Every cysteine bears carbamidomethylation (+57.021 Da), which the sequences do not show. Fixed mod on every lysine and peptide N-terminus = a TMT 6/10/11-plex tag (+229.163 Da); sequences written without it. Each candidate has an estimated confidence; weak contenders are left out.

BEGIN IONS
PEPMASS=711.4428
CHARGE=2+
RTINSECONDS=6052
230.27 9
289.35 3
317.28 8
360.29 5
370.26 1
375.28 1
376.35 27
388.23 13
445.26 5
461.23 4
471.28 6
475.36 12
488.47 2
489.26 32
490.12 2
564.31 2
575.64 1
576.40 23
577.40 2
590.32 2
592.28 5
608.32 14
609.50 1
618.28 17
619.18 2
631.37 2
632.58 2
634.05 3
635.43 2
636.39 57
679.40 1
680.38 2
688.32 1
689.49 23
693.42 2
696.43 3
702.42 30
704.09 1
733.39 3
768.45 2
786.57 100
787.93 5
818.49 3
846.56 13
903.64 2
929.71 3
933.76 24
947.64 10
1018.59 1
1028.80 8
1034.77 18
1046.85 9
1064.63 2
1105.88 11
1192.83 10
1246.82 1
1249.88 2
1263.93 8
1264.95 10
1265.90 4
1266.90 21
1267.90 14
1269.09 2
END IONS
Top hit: SATFPITVK [secure, 99%]
Precursor mass error: +1.1 ppm; Intensity explained: 76%; Protein: DEAD-box ATP-dependent RNA helicase 6 (PAPYR_4172, A0ABQ8UKN7); Residues: 275-283; Species: Paratrimastix pyriformis; Peptide ends: one end was not made by the enzyme; Residues whose order the peaks leave open: none
Fragment assignments: 289.35 a1+; 317.28 b1+; 360.29 a2+; 376.35 y1+; 388.23 b2+; 461.23 a3+; 471.28 b3-H2O+; 475.36 y2+; 489.26 b3+; 490.12 b3+ M+1; 576.40 y3+; 577.40 y3+ M+1; 618.28 b4-H2O+; 619.18 b4-H2O+ M+1; 636.39 b4+; 689.49 y4+; 702.42 parent-H2O++; 733.39 b5+; 786.57 y5+; 818.49 a6+; 846.56 b6+; 929.71 b7-H2O+; 933.76 y6+; 947.64 b7+; 1028.80 b8-H2O+; 1034.77 y7+; 1046.85 b8+; 1105.88 y8+

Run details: Sample from Paratrimastix pyriformis. Conditions of this sample: material: cells; tmt channels: differential centrifugation subcellular fractions (LOPIT). The sample was digested using trypsin. Note that the data were acquired on Orbitrap Fusion with CID fragmentation. Fragment tolerance: 0.5 m/z.